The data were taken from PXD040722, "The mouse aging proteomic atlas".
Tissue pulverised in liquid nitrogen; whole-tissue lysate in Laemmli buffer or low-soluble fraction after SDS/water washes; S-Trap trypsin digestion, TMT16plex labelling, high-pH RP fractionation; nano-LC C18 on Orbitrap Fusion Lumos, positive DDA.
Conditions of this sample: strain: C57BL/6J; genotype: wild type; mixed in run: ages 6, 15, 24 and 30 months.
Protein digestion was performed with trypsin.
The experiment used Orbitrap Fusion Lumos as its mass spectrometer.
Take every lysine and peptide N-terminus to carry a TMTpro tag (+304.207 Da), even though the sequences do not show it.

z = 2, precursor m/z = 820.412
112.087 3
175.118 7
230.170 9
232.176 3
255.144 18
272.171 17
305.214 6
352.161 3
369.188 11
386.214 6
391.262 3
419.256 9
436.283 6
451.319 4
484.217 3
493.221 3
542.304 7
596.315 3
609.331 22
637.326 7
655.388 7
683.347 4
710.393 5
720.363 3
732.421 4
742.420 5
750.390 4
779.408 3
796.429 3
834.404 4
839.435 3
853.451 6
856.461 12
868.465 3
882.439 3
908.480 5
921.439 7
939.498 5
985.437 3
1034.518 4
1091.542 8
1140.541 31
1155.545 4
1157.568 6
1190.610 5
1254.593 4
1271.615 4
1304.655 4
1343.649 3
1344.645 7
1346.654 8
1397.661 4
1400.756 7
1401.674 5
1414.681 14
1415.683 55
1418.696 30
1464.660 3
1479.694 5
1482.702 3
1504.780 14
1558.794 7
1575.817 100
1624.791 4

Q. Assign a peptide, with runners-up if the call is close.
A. NW(diox)M(ox)NSLGVNPR
Reliability: strong, 90%
Other contenders: n/a

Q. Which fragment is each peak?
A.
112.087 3 R-NH3 immonium
175.118 7 y1
230.170 9 none
232.176 3 none
255.144 18 y2-NH3
272.171 17 y2
305.214 6 tag ion
352.161 3 none
369.188 11 y3-NH3
386.214 6 y3
391.262 3 a1
419.256 9 b1
436.283 6 none
451.319 4 none
484.217 3 none
493.221 3 none
542.304 7 y5
596.315 3 none
609.331 22 a2
637.326 7 b2
655.388 7 y6
683.347 4 none
710.393 5 none
720.363 3 b3-CH4SO
732.421 4 none
742.420 5 y7
750.390 4 none
779.408 3 none
796.429 3 none
834.404 4 b4-CH4SO
839.435 3 y8-NH3
853.451 6 none
856.461 12 y8
868.465 3 none
882.439 3 none
908.480 5 none
921.439 7 b5-CH4SO
939.498 5 y9-CH4SO
985.437 3 b5
1034.518 4 b6-CH4SO
1091.542 8 b7-CH4SO
1140.541 31 none
1155.545 4 b7
1157.568 6 y10-CH4SO
1190.610 5 b8-CH4SO
1254.593 4 none
1271.615 4 none
1304.655 4 b9-CH4SO
1343.649 3 none
1344.645 7 none
1346.654 8 none
1397.661 4 none
1400.756 7 none
1401.674 5 none
1414.681 14 none
1415.683 55 none
1418.696 30 none
1464.660 3 none
1479.694 5 none
1482.702 3 none
1504.780 14 none
1558.794 7 none
1575.817 100 none
1624.791 4 none

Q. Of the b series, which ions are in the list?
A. b1, b2, b5 and b7.

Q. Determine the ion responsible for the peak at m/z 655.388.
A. That's y6 at m/z 655.388, in other words the last 6 residues (LGVNPR), charge 1+.